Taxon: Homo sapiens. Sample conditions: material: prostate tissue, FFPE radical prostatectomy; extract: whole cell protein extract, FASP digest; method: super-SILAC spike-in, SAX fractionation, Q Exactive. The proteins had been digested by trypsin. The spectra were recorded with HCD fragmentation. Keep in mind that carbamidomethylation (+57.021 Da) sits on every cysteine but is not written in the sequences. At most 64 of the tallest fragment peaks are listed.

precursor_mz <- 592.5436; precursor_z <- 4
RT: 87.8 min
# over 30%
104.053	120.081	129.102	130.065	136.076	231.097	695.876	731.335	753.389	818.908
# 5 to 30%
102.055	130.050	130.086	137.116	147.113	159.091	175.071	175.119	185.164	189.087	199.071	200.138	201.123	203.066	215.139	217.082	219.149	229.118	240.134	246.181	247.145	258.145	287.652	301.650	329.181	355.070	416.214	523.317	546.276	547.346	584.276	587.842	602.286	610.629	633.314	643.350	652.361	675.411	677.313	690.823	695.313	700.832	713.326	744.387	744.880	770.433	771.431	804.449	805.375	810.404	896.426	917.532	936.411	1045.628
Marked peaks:
102.055	E immonium
104.053	M immonium
129.102	y1-H2O
130.086	y1-NH3
147.113	y1
159.091	W immonium
175.071	internal N(+0.98)S-CO
189.087	internal ST
199.071	internal ES-H2O
200.138	b2
203.066	internal N(+0.98)S
215.139	internal TI
217.082	internal ES
240.134	internal KE-H2O
246.181	y2
258.145	internal KE
301.650	b5²⁺
329.181	b3
416.214	b4
523.317	y9²⁺
546.276	y14³⁺
547.346	y5
587.842	y10²⁺
643.350	y11-H2O²⁺
652.361	y11²⁺
675.411	y6
695.876	y12²⁺
713.326	b6-H2O
731.335	b6
744.387	y13-H2O²⁺
744.880	y13-NH3²⁺
753.389	y13²⁺
804.449	y7
810.404	y14-NH3²⁺
818.908	y14²⁺
917.532	y8
1045.628	y9
ID: AKESWEMN(+0.98)SEEKLEQSTIVK
Confidence in the match: 99%
Modifications: deamidation on N8
Precursor error: +6.0 ppm
Explained intensity: 62%
Protein's organism: Homo sapiens